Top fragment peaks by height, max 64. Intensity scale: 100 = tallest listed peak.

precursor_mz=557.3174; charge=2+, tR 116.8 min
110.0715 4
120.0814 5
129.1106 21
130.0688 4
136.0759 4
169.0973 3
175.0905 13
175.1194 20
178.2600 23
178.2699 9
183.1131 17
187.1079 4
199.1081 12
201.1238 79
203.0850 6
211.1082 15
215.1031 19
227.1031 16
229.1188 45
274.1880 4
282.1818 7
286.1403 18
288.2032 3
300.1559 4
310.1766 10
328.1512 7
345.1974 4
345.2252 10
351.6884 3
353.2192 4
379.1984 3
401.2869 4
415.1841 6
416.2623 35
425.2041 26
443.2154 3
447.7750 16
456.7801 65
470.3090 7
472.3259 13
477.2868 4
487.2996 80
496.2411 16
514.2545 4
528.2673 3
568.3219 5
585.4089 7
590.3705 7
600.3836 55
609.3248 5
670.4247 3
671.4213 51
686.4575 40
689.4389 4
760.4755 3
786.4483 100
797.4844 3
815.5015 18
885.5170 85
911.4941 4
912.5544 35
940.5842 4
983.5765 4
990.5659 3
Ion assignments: 175.12 (y1 +R) | 274.19 (y2 +V) | 345.23 (y3 +A) | 416.26 (y4 +A) | 487.30 (y5 +A) | 600.38 (y6 +L) | 671.42 (y7 +A) | 786.45 (y8 +D) | 885.52 (y9 +V) | 229.12 (b2 +EV) | 443.22 (b4 +VD) | 514.25 (b5 +A) | 211.11 (b2-H2O) | 310.18 (b3-H2O) | 425.20 (b4-H2O) | 496.24 (b5-H2O) | 609.32 (b6-H2O) | 201.12 (a2) | 187.11 (internal VD-CO) | 215.10 (internal VD) | 286.14 (internal VDA) | 300.16 (internal DAL)
Ranking:
1. EVVDALAAAVR [99%]
Chemical formula: C48H84N14O16; Precursor error: +1.1 ppm; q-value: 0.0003; From protein: Oligoendopeptidase F protein (pepF, Q2K4D1); Position in protein: 366-376; Species: Rhizobium etli; Residues whose order the peaks leave open: E1-V2

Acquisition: The sample is from Rhizobium etli CFN 42. Conditions of this sample: strain: CFN42; material: free-living cells; setting: free-living culture; time: 6 h growth; medium: minimal medium with ammonium chloride and succinate. Peptides were produced with trypsin as the protease. Peptides were fragmented with HCD and the spectra were recorded on LTQ.